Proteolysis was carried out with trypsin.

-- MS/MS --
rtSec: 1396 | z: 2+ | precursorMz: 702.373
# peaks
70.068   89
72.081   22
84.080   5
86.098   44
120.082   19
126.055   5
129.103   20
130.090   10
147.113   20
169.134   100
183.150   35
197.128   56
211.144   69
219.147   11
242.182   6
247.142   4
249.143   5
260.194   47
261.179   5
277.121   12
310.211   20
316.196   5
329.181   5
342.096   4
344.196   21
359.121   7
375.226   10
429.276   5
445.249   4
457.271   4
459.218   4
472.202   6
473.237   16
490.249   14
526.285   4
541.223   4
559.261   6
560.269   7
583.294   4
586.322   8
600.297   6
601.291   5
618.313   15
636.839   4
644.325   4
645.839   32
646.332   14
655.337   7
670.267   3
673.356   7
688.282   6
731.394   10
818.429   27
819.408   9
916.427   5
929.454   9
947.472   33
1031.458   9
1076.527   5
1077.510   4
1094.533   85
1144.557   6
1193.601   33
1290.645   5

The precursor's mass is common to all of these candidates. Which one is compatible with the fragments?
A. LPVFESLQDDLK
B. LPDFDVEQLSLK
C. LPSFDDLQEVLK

A fits best. Number of matched b and y ions: 18 for A, 8 for B and 10 for C.

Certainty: 99%
Peak annotations:
mz,ion
147.113,y1
260.194,y2
375.226,y3
490.249,y4
618.313,y5
731.394,y6
818.429,y7
947.472,y8
1094.533,y9
1193.601,y10
1290.645,y11
645.839,y11^2+
211.144,b2
310.211,b3
457.271,b4
586.322,b5
673.356,b6
1144.557,b10
129.103,y1-H2O
130.090,y1-NH3
242.182,y2-H2O
473.237,y4-NH3
600.297,y5-H2O
601.291,y5-NH3
929.454,y8-H2O
1076.527,y9-H2O
1077.510,y9-NH3
636.839,y11-H2O^2+
655.337,b6-H2O
183.150,a2
169.134,PV-CO internal
197.128,PV internal
219.147,VF-CO internal
247.142,VF internal
277.121,FE internal
329.181,SLQ internal
344.196,PVF internal
359.121,QDD internal
472.202,LQDD internal
560.269,PVFES internal
70.068,imm P
72.081,imm V
84.080,imm K-NH3
86.098,imm L/I
120.082,imm F
646.332,y11^2+ 13C